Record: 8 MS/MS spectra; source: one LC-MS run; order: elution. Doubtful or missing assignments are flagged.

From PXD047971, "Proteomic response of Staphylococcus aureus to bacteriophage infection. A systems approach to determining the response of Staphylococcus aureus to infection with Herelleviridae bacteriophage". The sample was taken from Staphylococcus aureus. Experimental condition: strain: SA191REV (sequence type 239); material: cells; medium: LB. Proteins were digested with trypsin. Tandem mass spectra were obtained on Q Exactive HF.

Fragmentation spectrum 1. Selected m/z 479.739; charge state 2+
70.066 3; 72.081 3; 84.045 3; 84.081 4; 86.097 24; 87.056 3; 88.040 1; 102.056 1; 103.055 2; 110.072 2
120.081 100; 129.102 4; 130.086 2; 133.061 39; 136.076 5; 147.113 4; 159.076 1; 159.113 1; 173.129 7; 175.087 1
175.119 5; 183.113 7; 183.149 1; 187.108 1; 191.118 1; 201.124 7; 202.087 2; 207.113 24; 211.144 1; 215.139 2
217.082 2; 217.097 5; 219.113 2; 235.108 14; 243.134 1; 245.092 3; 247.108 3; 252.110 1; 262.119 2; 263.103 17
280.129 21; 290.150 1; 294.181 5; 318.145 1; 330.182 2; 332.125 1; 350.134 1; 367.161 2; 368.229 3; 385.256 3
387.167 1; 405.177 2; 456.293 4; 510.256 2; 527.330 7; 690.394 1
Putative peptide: FNSVSEFK isolated at M+1
How sure: uncertain, 50%
Close rivals: FN[Deamidated]SVSEFK (outside chance, 5%)
Identified fragments, taking the likeliest candidate:
imm F: 120.08
y2: 294.18
y1-H2O: 129.10
y1: 147.11
imm K-NH3: 84.08
imm E-H2O: 84.05
imm V: 72.08
b2-NH3: 245.09
imm N: 87.06
b2: 262.12
y1-NH3: 130.09
y4: 510.26
imm E: 102.06
b3-NH3: 332.13

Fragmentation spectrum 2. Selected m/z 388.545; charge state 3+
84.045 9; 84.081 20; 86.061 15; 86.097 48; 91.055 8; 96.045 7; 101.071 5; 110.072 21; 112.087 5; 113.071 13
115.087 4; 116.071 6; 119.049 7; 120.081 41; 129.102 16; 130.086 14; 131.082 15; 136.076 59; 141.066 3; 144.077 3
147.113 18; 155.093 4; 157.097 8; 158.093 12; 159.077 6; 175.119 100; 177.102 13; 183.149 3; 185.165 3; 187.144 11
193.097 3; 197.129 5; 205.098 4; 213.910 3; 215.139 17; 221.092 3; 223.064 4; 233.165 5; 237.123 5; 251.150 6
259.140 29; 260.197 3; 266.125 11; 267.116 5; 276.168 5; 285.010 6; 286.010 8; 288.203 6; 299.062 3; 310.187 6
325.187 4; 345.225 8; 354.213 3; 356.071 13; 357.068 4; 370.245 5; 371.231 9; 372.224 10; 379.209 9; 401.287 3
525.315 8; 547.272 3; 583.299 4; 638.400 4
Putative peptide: GTYGFLHQIK
How sure: favoured, 80%
Identified fragments:
imm Y: 136.08
imm L/I: 86.10
imm F: 120.08
imm H: 110.07
imm K-NH3: 84.08
y1: 147.11
y1-H2O: 129.10
a2: 131.08
y1-NH3: 130.09
y3-NH3: 371.23
imm Q-NH3: 84.05
int. LHQ: 379.21
y4: 525.32
b2: 159.08
imm Q: 101.07
y3-H2O: 370.25
y5: 638.40
y2: 260.20
b2-H2O: 141.07

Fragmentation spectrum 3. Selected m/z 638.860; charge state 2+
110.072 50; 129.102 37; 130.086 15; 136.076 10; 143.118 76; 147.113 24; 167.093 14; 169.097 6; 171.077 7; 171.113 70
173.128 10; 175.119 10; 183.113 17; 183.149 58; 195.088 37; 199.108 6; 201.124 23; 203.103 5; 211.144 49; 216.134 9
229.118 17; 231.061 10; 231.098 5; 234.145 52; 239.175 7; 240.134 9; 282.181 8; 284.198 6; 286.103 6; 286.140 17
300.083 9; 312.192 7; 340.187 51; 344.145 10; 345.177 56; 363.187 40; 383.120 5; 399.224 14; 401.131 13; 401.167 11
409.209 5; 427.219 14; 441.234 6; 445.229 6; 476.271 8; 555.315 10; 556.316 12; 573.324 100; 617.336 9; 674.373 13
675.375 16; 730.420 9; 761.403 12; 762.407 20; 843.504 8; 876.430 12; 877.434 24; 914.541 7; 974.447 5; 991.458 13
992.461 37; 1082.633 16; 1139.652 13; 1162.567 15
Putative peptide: HGPAALLSAGLNR
How sure: probable, 90%
Identified fragments:
imm H: 110.07
b2: 195.09
y11: 1082.63
a2: 167.09
y12: 1139.65
y1: 175.12
y6: 617.34
y7: 730.42
y8: 843.50
y9: 914.54

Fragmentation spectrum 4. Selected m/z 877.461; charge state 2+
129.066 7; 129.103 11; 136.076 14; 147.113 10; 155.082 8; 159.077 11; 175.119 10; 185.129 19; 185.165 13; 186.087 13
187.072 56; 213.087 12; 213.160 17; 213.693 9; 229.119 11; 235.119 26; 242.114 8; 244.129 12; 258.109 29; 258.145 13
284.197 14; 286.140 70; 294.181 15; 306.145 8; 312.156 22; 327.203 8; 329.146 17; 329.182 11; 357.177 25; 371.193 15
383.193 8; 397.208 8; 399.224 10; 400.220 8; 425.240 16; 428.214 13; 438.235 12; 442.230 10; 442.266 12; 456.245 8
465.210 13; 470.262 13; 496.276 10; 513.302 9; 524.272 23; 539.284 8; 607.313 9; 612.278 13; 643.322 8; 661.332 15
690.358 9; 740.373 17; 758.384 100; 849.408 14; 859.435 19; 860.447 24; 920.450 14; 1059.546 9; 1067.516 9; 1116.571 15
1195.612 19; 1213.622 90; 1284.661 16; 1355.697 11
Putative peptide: GQ[Deamidated]VLAAPGSITPHTEFK
How sure: probable, 95%
Identified fragments:
y6: 758.38
y11: 1213.62
b3: 286.14
b2: 187.07
int. PH: 235.12
y4: 524.27
y11-H2O: 1195.61
y7: 859.44
int. LA: 185.13
int. VL: 213.16
y6-H2O: 740.37
y12: 1284.66
y5: 661.33
y10: 1116.57
y2: 294.18
int. VLA: 284.20
int. PHTEF: 612.28
int. PHTE: 465.21
int. VL-CO: 185.17
a3: 258.15
b5: 470.26
a5: 442.27
y13: 1355.70
y1-H2O: 129.10
int. Q[Deamidated]V: 229.12
a2: 159.08
b4: 399.22
y1: 147.11
y11++: 607.31
y9: 1059.55
int. PG: 155.08
int. PGS: 242.11
y5-H2O: 643.32
int. PGSIT: 456.25

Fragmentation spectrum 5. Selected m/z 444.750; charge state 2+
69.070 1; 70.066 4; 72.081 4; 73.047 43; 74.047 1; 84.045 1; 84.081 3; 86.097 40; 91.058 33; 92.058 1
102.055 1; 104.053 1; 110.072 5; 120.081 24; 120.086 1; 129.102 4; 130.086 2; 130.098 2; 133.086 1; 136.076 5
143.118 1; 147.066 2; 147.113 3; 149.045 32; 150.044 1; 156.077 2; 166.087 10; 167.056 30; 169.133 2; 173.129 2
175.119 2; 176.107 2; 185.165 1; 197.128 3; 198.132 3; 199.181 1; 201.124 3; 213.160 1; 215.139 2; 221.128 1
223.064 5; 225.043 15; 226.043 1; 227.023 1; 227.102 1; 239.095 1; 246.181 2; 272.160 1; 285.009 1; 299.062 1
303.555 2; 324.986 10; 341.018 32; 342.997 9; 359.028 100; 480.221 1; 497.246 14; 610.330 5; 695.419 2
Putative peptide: RPQDLIF
How sure: outside chance, 30%
Identified fragments:
imm L/I: 86.10
imm F: 120.08
b4: 497.25
y1: 166.09
b5: 610.33
imm P: 70.07
imm Q-NH3: 84.05
b4-NH3: 480.22

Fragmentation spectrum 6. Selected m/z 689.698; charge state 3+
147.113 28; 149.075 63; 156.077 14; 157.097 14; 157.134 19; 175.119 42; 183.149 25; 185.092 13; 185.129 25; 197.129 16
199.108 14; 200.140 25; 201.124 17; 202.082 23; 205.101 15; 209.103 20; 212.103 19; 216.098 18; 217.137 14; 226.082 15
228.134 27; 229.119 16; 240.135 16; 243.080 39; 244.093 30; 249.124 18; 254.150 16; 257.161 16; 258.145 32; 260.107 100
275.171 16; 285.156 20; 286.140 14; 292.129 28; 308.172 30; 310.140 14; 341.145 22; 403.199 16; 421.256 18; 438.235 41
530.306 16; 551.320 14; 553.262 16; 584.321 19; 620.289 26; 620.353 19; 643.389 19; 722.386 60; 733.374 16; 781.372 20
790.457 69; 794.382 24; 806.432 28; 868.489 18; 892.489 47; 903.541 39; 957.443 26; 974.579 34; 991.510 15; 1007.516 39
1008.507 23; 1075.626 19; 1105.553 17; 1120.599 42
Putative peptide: AHVIYPTVPENLIN[Deamidated]EQTK
How sure: outside chance, 25%
Close rivals: AHVIYPTVPENLINEQ[Deamidated]TK (outside chance, 5%)
Identified fragments, taking the likeliest candidate:
b3: 308.17
y1: 147.11
y5: 620.29
b2: 209.10
b5: 584.32
b4: 421.26
y6: 733.37

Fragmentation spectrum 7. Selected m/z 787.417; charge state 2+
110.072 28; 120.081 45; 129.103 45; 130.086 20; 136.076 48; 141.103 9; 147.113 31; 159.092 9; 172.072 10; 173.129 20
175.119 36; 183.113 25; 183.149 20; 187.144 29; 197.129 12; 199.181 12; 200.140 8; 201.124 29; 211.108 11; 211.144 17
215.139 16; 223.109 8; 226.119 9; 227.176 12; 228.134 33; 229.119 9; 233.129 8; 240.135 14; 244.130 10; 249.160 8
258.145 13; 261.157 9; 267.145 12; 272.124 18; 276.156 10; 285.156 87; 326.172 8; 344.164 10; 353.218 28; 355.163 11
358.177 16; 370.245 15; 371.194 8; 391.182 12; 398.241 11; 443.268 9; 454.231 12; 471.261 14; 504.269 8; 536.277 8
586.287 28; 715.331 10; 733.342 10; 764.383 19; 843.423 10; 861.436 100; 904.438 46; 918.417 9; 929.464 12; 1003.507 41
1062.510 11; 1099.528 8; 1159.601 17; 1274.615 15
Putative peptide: LNGLISNPPYIDEK isolated at M+1
How sure: secure, 99%
Identified fragments:
y7: 861.44
b3: 285.16
imm Y: 136.08
y1-H2O: 129.10
b2: 228.13
y1: 147.11
int. PPYID: 586.29
y1-NH3: 130.09
y6: 764.38
int. PPY: 358.18
a4: 370.25
int. PPYI: 471.26
y2-H2O: 258.15
b3-H2O: 267.15
y3: 391.18
b2-NH3: 211.11
y9: 1062.51
b4: 398.24
y2: 276.16
y7-H2O: 843.42
int. PPYIDE: 715.33
y4: 504.27
a2: 200.14

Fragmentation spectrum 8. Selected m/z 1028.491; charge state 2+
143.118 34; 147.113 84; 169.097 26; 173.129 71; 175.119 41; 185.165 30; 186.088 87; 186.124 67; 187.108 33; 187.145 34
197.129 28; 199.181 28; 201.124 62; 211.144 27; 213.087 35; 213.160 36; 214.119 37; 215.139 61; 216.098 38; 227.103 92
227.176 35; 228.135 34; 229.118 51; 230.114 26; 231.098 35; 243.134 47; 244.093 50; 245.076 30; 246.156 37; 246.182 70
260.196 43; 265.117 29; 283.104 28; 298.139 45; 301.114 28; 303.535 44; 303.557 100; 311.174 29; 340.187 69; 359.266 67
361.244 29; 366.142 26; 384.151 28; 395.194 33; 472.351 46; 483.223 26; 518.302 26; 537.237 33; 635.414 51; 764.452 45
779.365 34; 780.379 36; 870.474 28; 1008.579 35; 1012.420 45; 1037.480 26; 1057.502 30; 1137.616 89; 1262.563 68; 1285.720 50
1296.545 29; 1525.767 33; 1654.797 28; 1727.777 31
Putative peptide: ANN[Deamidated]TEDC[Carbamidomethyl]IELMEYIIVK
How sure: uncertain, 60%
Close rivals: ANNTEDC[Carbamidomethyl]IELMEYIIVK isolated at M+1 (outside chance, 25%); AN[Deamidated]NTEDC[Carbamidomethyl]IELMEYIIVK (outside chance, 5%)
Identified fragments, taking the likeliest candidate:
y9: 1137.62
b2: 186.09
y1: 147.11
y2: 246.18
y3: 359.27
y5: 635.41
y4: 472.35
y6: 764.45
y8: 1008.58
int. LMEY: 537.24
y12: 1525.77
b3-H2O: 283.10
b4-H2O: 384.15
y13: 1654.80
b3: 301.11